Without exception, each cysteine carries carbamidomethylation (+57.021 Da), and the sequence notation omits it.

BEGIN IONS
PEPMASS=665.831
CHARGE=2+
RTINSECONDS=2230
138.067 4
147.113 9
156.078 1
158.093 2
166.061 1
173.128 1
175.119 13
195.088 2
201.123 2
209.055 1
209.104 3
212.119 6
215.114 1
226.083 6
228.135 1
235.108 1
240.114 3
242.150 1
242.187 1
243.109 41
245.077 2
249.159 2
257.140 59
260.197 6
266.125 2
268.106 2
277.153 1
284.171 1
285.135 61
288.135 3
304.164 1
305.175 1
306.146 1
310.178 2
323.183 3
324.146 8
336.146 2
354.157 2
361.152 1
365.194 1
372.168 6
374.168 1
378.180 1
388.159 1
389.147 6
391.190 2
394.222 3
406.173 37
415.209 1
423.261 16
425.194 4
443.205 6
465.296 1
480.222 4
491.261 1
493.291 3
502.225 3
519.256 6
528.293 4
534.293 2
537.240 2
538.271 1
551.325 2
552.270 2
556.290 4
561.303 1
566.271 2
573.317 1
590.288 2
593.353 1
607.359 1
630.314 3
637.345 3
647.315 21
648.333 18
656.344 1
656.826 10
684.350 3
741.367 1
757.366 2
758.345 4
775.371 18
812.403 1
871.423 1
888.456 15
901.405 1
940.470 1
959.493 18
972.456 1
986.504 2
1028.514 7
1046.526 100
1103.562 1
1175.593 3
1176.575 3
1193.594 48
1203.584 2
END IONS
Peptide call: HFSALQGAQSER [secure]
Chemical formula: C56H87N19O19
Calculated monoisotopic mass: 1329.6426 Da
Explained intensity: 65%
Measured neutral mass: 1329.647 Da
Stretches of unproven order: none
Peak assignments: 158.093 y1-NH3+, 175.119 y1+, 235.108 int. FS, 242.150 int. LQ, 257.140 a2+, 285.135 b2+, 288.135 int. FSA-H2O, 304.164 y2+, 306.146 int. FSA, 354.157 b3-H2O+, 372.168 b3+, 374.168 y3-NH3+, 391.190 y3+, 415.209 a4+, 425.194 b4-H2O+, 443.205 b4+, 502.225 y4-NH3+, 519.256 y4+, 528.293 a5+, 556.290 b5+, 590.288 y5+, 647.315 y6+, 656.826 precursor-H2O++, 684.350 b6+, 741.367 b7+, 757.366 y7-H2O+, 758.345 y7-NH3+, 775.371 y7+, 812.403 b8+, 871.423 y8-NH3+, 888.456 y8+, 940.470 b9+, 959.493 y9+, 1028.514 y10-H2O+, 1046.526 y10+, 1175.593 y11-H2O+, 1176.575 y11-NH3+, 1193.594 y11+

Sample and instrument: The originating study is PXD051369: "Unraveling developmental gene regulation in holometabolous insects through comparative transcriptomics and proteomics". Origin (species): Bombyx mori. The sample: material: whole animal; time: pupa, day 3 post-pupation; stage: pupa. enzyme=trypsin. Tandem mass spectra were obtained on Orbitrap Exploris 480 by means of HCD fragmentation.